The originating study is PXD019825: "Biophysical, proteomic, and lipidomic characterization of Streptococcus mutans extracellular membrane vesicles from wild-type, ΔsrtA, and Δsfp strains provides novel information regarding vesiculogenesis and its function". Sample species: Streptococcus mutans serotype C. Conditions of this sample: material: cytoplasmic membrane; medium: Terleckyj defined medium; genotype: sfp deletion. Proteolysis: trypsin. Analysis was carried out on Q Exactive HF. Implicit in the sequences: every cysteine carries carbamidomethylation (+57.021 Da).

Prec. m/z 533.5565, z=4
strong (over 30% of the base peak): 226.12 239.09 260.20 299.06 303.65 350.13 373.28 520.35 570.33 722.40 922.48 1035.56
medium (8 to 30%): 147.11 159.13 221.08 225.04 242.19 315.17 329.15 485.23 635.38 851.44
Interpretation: LKAQEIVDKALAESDFILK
Match confidence: 99%
Mods: none | Elemental formula: C97H163N23O30 | Calculated mass: 2130.1936 Da | Precursor mass error: +1.5 ppm | Explained intensity: 64% | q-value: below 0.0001 | Source protein: Endonuclease MutS2 (mutS2, Q8DSD1) | Residues: 566-584 | Protein's organism: Streptococcus mutans | Residues the ladder does not order: L1-K2, A3-E5, I6-A10
Identified fragments:
- 147.11: y1
- 242.19: b2
- 260.20: y2
- 315.17: int(DKA)
- 329.15: int(AQE)
- 350.13: int(SDF)
- 373.28: y3
- 520.35: y4
- 570.33: b5
- 635.38: y5
- 722.40: y6
- 851.44: y7
- 922.48: y8
- 1035.56: y9